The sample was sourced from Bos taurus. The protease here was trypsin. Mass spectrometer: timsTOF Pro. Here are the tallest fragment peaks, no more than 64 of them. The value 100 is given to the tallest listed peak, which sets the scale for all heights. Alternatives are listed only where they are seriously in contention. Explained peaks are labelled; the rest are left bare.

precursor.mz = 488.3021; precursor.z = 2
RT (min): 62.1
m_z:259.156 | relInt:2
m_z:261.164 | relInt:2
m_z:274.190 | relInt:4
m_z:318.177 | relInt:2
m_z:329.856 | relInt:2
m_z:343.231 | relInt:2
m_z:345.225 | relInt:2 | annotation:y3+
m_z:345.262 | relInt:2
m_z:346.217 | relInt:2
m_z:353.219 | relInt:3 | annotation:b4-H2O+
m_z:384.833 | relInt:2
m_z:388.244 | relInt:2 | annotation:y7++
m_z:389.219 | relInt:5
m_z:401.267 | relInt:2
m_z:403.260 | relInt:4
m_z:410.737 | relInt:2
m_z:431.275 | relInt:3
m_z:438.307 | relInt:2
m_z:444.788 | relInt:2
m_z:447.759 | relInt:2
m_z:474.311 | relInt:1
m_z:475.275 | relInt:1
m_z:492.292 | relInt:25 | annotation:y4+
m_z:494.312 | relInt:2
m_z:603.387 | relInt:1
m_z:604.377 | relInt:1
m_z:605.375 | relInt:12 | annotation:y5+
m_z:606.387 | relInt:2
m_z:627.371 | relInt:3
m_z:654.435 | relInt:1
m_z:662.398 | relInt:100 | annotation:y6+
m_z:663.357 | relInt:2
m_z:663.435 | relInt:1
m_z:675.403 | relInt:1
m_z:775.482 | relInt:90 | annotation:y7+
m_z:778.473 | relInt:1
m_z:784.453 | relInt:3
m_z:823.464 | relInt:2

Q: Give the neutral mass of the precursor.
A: First m/z − 1.00728, then × 2: 974.590 Da.

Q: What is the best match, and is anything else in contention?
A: VTLGLFGLR
Match confidence: confident
Other contenders: none

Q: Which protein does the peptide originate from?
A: GEM interacting protein (GMIP, A4FV18), residues 310 to 318.

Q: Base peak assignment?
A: Ion y6+ is the peak at m/z 662.398: the last 6 residues (GLFGLR), charge 1+.

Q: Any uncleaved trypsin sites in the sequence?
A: Missed cleavages: none.

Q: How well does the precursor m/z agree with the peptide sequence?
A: Using the theoretical m/z of 488.3029, one obtains an error of -1.7 ppm.